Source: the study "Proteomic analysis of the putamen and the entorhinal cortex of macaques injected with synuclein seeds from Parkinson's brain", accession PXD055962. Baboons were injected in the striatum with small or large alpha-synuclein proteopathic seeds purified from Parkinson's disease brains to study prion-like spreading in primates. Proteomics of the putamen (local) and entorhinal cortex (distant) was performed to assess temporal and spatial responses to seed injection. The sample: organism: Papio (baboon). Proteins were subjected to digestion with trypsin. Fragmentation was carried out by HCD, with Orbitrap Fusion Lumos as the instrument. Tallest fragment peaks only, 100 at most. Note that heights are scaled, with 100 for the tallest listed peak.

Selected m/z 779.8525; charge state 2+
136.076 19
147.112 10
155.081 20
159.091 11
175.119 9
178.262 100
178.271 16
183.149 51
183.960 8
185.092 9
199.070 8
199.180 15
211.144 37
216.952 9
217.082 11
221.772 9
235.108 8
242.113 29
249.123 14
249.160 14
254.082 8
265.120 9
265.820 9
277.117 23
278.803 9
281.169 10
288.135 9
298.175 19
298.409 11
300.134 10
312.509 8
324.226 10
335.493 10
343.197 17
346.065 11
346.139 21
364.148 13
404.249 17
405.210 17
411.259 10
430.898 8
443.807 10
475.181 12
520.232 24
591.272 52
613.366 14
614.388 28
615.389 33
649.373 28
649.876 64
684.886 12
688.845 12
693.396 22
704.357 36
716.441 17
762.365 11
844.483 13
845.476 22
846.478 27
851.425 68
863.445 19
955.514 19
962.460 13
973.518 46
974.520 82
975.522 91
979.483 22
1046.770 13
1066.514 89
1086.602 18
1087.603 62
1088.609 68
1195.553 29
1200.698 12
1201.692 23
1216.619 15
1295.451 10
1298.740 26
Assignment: ESFESQFLADTER
Confidence in the match: 0.99
Alternative assignments: nothing close
Calculated mass: 1557.6947 Da
Mass error: -2.7 ppm
Order taken from the database: E1-S2, T11-E12
Fragment assignments: y1 175.119 | b2-H2O 199.070 | b2 217.082 | b3-H2O 346.139 | b3 364.148 | y3 405.210 | b4-H2O 475.181 | y4 520.232 | y5 591.272 | y6 704.357 | y7 851.425 | y8-NH3 962.460 | y8 979.483 | y9 1066.514 | y10 1195.553
Probably co-isolated: ATSPLIEETPIGSIK (2+, m/z 778.43): y1 147.112 | y4 404.249 | y6 614.388 | y9 973.518 | y10 1086.602